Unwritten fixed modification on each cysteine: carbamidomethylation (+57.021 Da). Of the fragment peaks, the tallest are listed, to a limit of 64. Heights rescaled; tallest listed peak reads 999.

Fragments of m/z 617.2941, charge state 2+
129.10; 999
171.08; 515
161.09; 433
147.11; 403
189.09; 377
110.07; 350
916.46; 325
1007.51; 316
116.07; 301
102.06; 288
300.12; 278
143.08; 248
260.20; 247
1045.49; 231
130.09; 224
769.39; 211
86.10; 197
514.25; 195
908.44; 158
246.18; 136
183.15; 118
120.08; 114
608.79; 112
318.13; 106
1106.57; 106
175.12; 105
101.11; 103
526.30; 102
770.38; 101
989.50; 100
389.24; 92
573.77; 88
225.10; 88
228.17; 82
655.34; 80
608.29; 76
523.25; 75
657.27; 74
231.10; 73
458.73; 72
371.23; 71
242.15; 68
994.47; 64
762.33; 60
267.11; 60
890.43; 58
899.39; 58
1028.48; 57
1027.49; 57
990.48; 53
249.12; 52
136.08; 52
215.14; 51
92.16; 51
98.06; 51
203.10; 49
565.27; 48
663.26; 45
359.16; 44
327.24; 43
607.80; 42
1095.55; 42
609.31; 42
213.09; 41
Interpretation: STEFNEHELK, 0.99
PTMs: none
Precursor error: +5.1 ppm
Explained intensity: 69%
Bonds covered: 9 of 9
Protein match: Visinin-like protein 1 (Vsnl1, P62761)
Position in protein: 19-28
Organism: Mus musculus
Precursor neutral mass: 1232.574 Da
Explained peaks: 86.10 is Imm-L/I, 101.11 is Imm-K, 102.06 is Imm-E, 110.07 is Imm-H, 120.08 is Imm-F, 129.10 is y1-18, 130.09 is y1-17, 147.11 is y1, 161.09 is a2, 171.08 is b2-18, 189.09 is b2, 203.10 is TE-28 internal, 213.09 is TE-18 internal, 231.10 is TE internal, 260.20 is y2, 267.11 is EH internal, 300.12 is b3-18, 318.13 is b3, 371.23 is y3-18, 389.24 is y3, 458.73 is y7^2, 514.25 is y8-18^2, 523.25 is y8^2, 526.30 is y4, 573.77 is y9^2, 608.29 is precursor-18^2, 655.34 is y5, 769.39 is y6, 916.46 is y7, 1027.49 is y8-18, 1028.48 is y8-17, 1045.49 is y8

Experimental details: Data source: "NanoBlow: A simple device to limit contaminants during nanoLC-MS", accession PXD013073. Sample source (organism): Mus musculus. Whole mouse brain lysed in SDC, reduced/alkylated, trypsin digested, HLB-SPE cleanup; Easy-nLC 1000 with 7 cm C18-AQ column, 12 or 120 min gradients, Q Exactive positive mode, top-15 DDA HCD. Sample conditions: material: brain tryptic digest; dose: 100 ng peptide injected. Digestion: trypsin. Instrument = Q Exactive; fragmentation = HCD.